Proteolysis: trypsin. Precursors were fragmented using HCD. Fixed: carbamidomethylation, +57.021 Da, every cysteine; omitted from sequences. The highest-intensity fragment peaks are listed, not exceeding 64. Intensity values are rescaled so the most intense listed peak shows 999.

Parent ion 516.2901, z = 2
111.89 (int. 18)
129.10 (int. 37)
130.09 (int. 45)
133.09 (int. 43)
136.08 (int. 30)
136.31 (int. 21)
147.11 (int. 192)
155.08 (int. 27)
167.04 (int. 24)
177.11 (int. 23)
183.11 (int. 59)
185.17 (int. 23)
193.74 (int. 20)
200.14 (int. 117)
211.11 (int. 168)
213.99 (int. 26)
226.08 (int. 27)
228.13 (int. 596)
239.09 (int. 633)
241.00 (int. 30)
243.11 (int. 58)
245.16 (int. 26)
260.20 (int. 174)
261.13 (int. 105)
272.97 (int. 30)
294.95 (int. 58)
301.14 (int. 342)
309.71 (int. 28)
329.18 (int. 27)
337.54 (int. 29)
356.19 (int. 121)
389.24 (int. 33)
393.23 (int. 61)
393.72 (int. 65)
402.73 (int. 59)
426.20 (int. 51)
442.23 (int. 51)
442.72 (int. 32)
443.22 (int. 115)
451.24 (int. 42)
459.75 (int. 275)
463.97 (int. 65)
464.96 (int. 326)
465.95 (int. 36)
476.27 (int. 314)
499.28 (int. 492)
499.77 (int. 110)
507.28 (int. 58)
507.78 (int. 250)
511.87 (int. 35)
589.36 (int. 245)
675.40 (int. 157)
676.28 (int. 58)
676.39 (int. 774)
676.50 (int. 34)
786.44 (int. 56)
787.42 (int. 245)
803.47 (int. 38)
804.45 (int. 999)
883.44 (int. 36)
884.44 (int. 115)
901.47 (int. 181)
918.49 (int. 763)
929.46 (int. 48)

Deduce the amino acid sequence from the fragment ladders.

Since the precursor at m/z 516.2901 has charge 2+, its neutral mass is 1030.566 Da.

The y ions, taken from the C-terminus, build up from water plus a proton (19.018):
y1 147.11: +128.09 = K
y2 260.20: +113.09 = L/I
y3 389.24: +129.04 = tentatively E
y4 476.27: +87.03 = S
y5 589.36: +113.09 = L/I
y6 676.39: +87.03 = S
y7 804.45: +128.06 = Q
y8 918.49: +114.04 = N
Going from the last y ion to the whole peptide (MH+): 113.08 = L/I

b series, read from the N-terminus, starting from a proton (1.007):
b2 228.13: +227.12 = a gap (could be A + R, or L/I + N, or Q + V, in either order)
b3 356.19: +128.06 = Q
b4 443.22: +87.03 = S

These singly charged ions give only part of the sequence: LNQSLS[129.04 Da]LK. L stands for leucine or isoleucine, which have the same mass.

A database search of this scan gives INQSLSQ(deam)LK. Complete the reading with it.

129.04: Q(deam), 129.043 by calculation
Calculated mass 1030.566 Da; observed 1030.566 Da.

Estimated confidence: 99%
Fragment ions: 129.10 is y1-H2O, 130.09 is y1-NH3, 147.11 is y1, 200.14 is a2, 211.11 is b2-NH3, 228.13 is b2, 243.11 is int(NQ), 260.20 is y2, 329.18 is int(QSL), 356.19 is b3, 389.24 is y3, 393.72 is y7-H2O++, 402.73 is y7++, 426.20 is b4-NH3, 443.22 is b4, 459.75 is y8++, 476.27 is y4, 507.28 is prec-H2O++, 507.78 is prec-NH3++, 589.36 is y5, 676.39 is y6, 786.44 is y7-H2O, 787.42 is y7-NH3, 804.45 is y7, 901.47 is y8-NH3, 918.49 is y8